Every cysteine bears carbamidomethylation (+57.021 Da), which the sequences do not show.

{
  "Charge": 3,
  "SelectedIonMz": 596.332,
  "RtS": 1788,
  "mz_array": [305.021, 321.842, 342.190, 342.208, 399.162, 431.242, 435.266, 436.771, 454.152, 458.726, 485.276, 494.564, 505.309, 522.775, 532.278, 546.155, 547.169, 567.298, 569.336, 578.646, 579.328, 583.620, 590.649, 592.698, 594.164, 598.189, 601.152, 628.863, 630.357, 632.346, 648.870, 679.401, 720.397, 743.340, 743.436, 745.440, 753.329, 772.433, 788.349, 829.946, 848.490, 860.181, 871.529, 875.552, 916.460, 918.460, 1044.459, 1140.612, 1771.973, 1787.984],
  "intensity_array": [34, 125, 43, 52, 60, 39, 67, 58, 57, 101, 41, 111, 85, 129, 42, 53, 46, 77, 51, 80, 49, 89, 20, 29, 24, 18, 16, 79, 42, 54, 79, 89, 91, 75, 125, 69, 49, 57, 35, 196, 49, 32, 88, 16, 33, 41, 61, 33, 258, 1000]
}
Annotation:
ion	m/z
y7	630.36
y8	743.44
y9	871.53
y12^2	628.86
y15^2	772.43
y16^2	829.95
b8	916.46
b8^2	458.73
b9^2	522.78
b10^2	579.33
y14-NH3^2	720.40
b10-NH3	1140.61
p-NH3^3	590.65
Peptide candidates:
1) KDSTVFTHKLNVGGGVK (high)
Chemical formula: C79H131N23O24; Calculated mass: 1785.9737 Da; Explained intensity: 25%; Cleavages seen: 6 of 16; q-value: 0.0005; Species: Flavobacterium johnsoniae; Precursor neutral mass: 1785.974 Da; Order taken from the database: S3-V5, F6-H8, N11-K17

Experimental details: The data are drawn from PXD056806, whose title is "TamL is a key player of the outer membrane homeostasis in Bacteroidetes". Taxonomy: Flavobacterium johnsoniae. Recorded for this sample: medium: CYE medium. Proteins were cut into peptides with trypsin. Instrument for these spectra: timsTOF Pro.